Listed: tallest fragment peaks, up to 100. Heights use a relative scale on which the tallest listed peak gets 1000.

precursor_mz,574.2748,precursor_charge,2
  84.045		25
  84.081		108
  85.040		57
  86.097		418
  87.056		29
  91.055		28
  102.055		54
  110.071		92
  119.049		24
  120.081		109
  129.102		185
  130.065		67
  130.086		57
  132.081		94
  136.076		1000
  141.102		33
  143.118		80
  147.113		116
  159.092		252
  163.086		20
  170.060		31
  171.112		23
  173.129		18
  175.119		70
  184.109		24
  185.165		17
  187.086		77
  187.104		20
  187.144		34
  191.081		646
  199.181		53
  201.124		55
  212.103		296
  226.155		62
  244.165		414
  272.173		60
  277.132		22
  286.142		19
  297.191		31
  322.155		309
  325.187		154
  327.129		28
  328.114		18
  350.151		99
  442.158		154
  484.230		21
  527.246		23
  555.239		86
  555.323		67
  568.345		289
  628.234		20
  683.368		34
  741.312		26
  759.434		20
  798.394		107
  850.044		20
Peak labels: {"84.08": "K-NH3 immonium", "86.10": "L/I immonium", "87.06": "N immonium", "129.10": "y1-H2O", "130.09": "y1-NH3", "136.08": "Y immonium", "147.11": "y1", "159.09": "W immonium", "184.11": "internal PN-CO", "212.10": "internal PN", "226.16": "y2-H2O", "244.17": "y2", "322.16": "a2", "325.19": "internal PNI", "327.13": "internal DPN", "328.11": "internal DDP", "350.15": "b2", "442.16": "internal DDPN", "484.23": "y8-NH3^2", "568.35": "y5", "683.37": "y6", "798.39": "y7"}
Hits:
- YWDDPNIPK: 0.98
Formula: C54H74N12O16; Mass error: +0.4 ppm; Share of listed intensity explained: 66%; Bond coverage: 5 of 8; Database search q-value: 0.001; Precursor neutral mass: 1146.535 Da; Stretches of unproven order: Y1-W2, P5-I7

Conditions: Protein digestion was performed with trypsin. Instrument of acquisition: Q Exactive.